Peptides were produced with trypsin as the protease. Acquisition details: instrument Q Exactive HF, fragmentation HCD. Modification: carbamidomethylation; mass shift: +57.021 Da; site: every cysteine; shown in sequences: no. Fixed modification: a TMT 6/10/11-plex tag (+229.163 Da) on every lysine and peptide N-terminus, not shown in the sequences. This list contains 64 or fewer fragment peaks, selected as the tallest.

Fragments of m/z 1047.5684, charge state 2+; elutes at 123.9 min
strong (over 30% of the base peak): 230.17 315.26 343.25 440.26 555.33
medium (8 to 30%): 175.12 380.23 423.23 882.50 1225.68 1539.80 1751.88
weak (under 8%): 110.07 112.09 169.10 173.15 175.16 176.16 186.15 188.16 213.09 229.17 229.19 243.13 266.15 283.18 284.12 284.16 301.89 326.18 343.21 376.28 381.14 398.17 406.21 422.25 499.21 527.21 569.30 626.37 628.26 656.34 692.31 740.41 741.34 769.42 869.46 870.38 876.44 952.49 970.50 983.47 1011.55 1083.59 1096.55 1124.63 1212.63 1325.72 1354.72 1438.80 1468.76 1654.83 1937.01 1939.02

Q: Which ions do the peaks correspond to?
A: 112.09 = R-17 immonium | 169.10 = int(PA) | 175.12 = y_1 | 213.09 = int(PN[Deamidated]) | 230.17 = intact tag | 243.13 = int(LE) | 266.15 = int(PPA) | 284.12 = int(PN[Deamidated]A) | 315.26 = a_1 | 326.18 = y_3-17 | 343.21 = y_3 | 343.25 = b_1 | 398.17 = int(PN[Deamidated]AN) | 422.25 = y_4-18 | 423.23 = y_4-17 | 440.26 = y_4 | 527.21 = int(PN[Deamidated]ANE) | 555.33 = b_3 | 569.30 = y_5 | 626.37 = b_4 | 628.26 = int(PN[Deamidated]ANET) | 656.34 = y_6 | 740.41 = b_5 | 769.42 = y_7 | 869.46 = b_6 | 876.44 = y_16^2+ | 882.50 = y_8 | 952.49 = b_7-18 | 970.50 = b_7 | 1011.55 = y_9 | 1083.59 = b_8 | 1124.63 = y_10 | 1212.63 = b_9 | 1225.68 = y_11 | 1325.72 = b_10 | 1354.72 = y_12 | 1438.80 = b_11 | 1468.76 = y_13 | 1539.80 = y_14 | 1654.83 = y_15 | 1751.88 = y_16

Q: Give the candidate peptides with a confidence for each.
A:
1. LPN[Deamidated]ANETLELLSEPPAR (0.99)

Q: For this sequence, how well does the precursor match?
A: theoretical_mz=1047.5676; error=+0.7 ppm.